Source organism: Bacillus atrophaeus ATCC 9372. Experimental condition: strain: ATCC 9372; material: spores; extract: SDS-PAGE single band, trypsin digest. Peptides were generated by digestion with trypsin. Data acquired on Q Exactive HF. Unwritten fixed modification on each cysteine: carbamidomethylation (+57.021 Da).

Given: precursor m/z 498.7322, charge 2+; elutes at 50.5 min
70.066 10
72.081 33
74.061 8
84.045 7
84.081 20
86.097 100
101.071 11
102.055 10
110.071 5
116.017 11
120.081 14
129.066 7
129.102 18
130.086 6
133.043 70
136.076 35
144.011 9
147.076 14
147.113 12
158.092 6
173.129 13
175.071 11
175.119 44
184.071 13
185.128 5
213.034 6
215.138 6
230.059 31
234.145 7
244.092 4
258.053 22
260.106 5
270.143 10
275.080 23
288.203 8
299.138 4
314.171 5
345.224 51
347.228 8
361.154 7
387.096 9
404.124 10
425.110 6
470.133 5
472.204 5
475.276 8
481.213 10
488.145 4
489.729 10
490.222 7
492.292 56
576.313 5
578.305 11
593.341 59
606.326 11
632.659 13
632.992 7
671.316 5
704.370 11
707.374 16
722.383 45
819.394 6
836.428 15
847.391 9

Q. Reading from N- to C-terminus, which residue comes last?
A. Arginine, i.e. R.

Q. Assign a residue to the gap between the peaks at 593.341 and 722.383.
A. The gap comes to 129.042. The residue that fits is glutamate (E), residue mass 129.043.

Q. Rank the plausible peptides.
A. CNETFGIR
Match probability: 99%

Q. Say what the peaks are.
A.
74.061,imm T
84.045,imm E-18
86.097,imm L/I
102.055,imm E
120.081,imm F
133.043,a1
158.092,y1-17
175.119,y1
244.092,NE internal
258.053,b2-17
275.080,b2
288.203,y2
345.224,y3
387.096,b3-17
404.124,b3
488.145,b4-17
489.729,precursor-18(2+)
490.222,precursor-17(2+)
492.292,y4
576.313,y5-17
593.341,y5
704.370,y6-18
722.383,y6
819.394,y7-17
836.428,y7

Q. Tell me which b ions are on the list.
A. b2 and b3.

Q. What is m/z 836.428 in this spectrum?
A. m/z 836.428 is due to y7, that is, the last 7 residues (NETFGIR), charge 1+.

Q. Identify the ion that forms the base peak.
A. For m/z 86.097, the assignment is imm L/I: the immonium ion of leucine or isoleucine.

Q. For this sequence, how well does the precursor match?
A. m/z calculated: 498.7320. Resulting error: +0.4 ppm.